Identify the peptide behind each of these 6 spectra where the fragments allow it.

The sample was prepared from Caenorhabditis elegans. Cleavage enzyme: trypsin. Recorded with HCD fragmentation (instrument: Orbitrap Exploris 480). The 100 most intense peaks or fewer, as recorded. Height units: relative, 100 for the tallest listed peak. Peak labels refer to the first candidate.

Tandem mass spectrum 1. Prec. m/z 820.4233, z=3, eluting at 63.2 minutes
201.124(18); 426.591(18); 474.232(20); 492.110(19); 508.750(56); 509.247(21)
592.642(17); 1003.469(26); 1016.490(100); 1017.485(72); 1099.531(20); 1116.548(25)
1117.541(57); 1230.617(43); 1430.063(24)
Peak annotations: {"1016.490": "y8", "508.750": "y8^2", "1117.541": "y9", "1230.617": "y10", "1003.469": "b9", "1116.548": "b10", "1099.531": "b10-NH3", "201.124": "a2", "474.232": "internal PFTQ", "509.247": "y8^2 M+1", "1017.485": "y8 M+1"}
Leading candidate: IDSVDPFTQLLLTPQE(cam)ESIEK
How sure: 0.15
Lower-ranked matches: IDSVDPFTQLLLTPQEE(cam)SIEK [0.10]; IDSVDPFTQLLLTPQEESIE(cam)K [0.10]

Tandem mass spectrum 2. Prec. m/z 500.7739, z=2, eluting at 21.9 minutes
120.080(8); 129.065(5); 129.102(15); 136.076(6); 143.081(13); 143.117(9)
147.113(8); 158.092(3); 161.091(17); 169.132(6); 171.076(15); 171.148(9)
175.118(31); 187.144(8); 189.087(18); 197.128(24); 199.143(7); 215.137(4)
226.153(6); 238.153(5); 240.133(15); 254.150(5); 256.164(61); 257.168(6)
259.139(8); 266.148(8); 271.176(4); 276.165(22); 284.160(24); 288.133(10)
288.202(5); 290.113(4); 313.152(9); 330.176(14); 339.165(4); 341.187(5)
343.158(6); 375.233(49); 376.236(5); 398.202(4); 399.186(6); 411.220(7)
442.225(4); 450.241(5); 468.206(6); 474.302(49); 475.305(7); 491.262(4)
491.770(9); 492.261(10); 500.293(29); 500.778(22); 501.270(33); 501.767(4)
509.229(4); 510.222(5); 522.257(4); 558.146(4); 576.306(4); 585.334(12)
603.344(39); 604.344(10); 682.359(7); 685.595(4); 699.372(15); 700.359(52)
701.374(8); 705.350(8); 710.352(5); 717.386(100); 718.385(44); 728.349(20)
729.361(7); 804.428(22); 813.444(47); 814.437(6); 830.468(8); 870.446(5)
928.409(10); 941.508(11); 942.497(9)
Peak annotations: {"175.118": "y1", "276.165": "y2", "375.233": "y3", "474.302": "y4", "603.344": "y5", "717.386": "y6", "830.468": "y7", "171.076": "b2", "284.160": "b3", "398.202": "b4", "158.092": "y1-NH3", "259.139": "y2-NH3", "585.334": "y5-H2O", "699.372": "y6-H2O", "700.359": "y6-NH3", "813.444": "y7-NH3", "266.148": "b3-H2O", "509.229": "b5-H2O", "510.222": "b5-NH3", "143.081": "a2", "256.164": "a3", "491.770": "precursor-H2O^2", "492.261": "precursor-NH3^2", "169.132": "internal T(-h2o)I-CO", "171.148": "internal VV-CO", "197.128": "internal T(-h2o)I", "199.143": "internal VV", "343.158": "internal NEV", "442.225": "internal NEVV", "257.168": "a3 M+1", "376.236": "y3 M+1", "475.305": "y4 M+1", "604.344": "y5 M+1", "718.385": "y6 M+1"}
Leading candidate: ST(-h2o)INEVVTR
How sure: 0.55
Lower-ranked matches: S(-h2o)TINEVVTR [0.35]

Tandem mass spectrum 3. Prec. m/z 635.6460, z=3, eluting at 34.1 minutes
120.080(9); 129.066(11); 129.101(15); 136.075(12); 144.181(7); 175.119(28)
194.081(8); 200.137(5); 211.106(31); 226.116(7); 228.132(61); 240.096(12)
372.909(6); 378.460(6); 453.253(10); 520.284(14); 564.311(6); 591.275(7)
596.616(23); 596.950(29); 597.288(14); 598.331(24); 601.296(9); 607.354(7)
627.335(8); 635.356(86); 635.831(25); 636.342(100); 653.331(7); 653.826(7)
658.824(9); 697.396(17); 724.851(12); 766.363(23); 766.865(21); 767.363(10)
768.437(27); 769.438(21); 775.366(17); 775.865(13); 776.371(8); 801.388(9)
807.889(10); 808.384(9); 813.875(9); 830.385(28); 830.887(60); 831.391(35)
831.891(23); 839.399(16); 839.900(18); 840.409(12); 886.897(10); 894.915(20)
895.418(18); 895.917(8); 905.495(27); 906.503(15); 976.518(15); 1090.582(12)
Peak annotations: {"175.119": "y1", "598.331": "y4", "697.396": "y5", "768.437": "y6", "905.495": "y7", "453.253": "y7^2", "976.518": "y8", "1090.582": "y9", "724.851": "y12^2", "775.366": "y13^2", "839.399": "y14^2", "228.132": "b2", "601.296": "y10-NH3^2", "658.824": "y11-NH3^2", "766.363": "y13-H2O^2", "830.385": "y14-H2O^2", "830.887": "y14-NH3^2", "894.915": "y15-NH3^2", "211.106": "b2-NH3", "200.137": "a2", "120.080": "imm F", "136.075": "imm Y", "766.865": "y13-H2O^2 M+1", "767.363": "y13-H2O^2 M+2", "769.438": "y6 M+1", "775.865": "y13^2 M+1", "776.371": "y13^2 M+2", "831.391": "y14-NH3^2 M+1", "831.891": "y14-NH3^2 M+2", "839.900": "y14^2 M+1", "895.418": "y15-NH3^2 M+1", "895.917": "y15-NH3^2 M+2", "906.503": "y7 M+1"}
Leading candidate: VQQTDS(fo)QNAHAVFYLR
How sure: 0.50
Lower-ranked matches: VQQT(fo)DSQNAHAVFYLR [0.30]

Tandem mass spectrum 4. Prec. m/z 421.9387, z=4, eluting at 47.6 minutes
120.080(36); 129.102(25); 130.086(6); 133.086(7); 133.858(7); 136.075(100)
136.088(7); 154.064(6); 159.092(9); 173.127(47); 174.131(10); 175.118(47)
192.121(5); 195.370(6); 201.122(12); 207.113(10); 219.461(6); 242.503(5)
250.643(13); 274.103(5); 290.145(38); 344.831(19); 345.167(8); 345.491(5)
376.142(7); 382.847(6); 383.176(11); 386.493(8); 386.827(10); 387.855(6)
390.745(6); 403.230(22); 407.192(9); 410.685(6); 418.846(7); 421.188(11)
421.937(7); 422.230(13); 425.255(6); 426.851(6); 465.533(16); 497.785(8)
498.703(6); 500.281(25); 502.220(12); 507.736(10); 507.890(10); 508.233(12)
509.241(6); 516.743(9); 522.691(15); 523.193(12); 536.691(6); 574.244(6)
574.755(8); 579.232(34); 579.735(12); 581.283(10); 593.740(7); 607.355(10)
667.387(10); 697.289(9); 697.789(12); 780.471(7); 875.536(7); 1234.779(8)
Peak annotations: {"175.118": "y1", "290.145": "y2", "403.230": "y3", "500.281": "y4", "250.643": "y4^2", "697.289": "y11^2", "507.890": "y12^3", "407.192": "b3", "536.691": "b8^2", "421.937": "precursor^4", "120.080": "imm F", "136.075": "imm Y", "697.789": "y11^2 M+1"}
Leading candidate: YKDMDYAFLPIDR plus a calcium ion in place of two protons (+37.947 Da), site not determined
How sure: 0.90
Lower-ranked matches: n/a

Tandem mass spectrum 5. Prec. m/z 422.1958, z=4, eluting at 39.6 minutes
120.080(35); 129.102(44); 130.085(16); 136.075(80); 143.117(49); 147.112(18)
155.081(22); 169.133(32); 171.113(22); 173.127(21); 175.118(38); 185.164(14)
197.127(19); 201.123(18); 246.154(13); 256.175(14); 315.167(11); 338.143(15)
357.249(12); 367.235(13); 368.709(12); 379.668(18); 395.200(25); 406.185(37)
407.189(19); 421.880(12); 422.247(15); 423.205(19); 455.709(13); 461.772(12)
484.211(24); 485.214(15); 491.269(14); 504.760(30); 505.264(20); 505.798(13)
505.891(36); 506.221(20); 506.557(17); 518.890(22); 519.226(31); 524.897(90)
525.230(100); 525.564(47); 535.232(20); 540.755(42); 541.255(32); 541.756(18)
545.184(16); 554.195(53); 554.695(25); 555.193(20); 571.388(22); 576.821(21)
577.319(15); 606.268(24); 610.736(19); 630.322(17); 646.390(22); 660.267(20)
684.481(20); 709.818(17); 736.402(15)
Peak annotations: {"175.118": "y1", "246.154": "y2", "406.185": "y3", "535.232": "y4", "606.268": "y5", "554.195": "y9^2", "610.736": "y10^2", "660.267": "y11^2", "709.818": "y12^2", "379.668": "y13^4", "171.113": "b2", "367.235": "b4", "545.184": "y9-H2O^2", "143.117": "a2", "136.075": "imm Y", "407.189": "y3 M+1", "554.695": "y9^2 M+1", "555.193": "y9^2 M+2"}
Leading candidate: LGPVVIYGQDAEC(cam)AR with a calcium ion in place of two protons (+37.947 Da); the site is not settled
How sure: 0.90
Lower-ranked matches: n/a

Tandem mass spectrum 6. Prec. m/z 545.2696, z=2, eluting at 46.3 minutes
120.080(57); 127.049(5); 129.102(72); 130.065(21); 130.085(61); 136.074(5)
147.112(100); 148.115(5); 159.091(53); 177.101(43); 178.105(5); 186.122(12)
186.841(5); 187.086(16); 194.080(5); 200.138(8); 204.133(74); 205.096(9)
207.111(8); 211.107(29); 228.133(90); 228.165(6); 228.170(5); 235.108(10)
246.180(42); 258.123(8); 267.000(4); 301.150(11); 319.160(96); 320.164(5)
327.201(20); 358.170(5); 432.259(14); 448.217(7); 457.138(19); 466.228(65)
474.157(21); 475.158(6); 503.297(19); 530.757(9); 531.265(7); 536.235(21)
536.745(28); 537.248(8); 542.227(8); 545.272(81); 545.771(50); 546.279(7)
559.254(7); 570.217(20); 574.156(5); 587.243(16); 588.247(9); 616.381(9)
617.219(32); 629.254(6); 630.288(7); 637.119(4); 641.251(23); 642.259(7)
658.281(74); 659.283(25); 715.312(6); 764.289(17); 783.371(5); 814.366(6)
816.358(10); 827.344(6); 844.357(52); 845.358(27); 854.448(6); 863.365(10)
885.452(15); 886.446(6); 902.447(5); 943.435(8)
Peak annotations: {"147.112": "y1", "246.180": "y2", "432.259": "y3", "503.297": "y4", "616.381": "y5", "885.452": "y8", "205.096": "b2", "474.157": "b5", "587.243": "b6", "658.281": "b7", "844.357": "b8", "943.435": "b9", "129.102": "y1-H2O", "130.085": "y1-NH3", "228.170": "y2-H2O", "187.086": "b2-H2O", "177.101": "a2", "630.288": "a7", "545.272": "precursor^2", "258.123": "internal AW", "120.080": "imm F", "159.091": "imm W", "148.115": "y1 M+1", "178.105": "a2 M+1", "475.158": "b5 M+1", "545.771": "precursor^2 M+1", "588.247": "b6 M+1", "659.283": "b7 M+1", "845.358": "b8 M+1"}
Leading candidate: GFGD(-h2o)DIAWVK
How sure: 0.45
Lower-ranked matches: GFGDD(-h2o)IAWVK [0.45]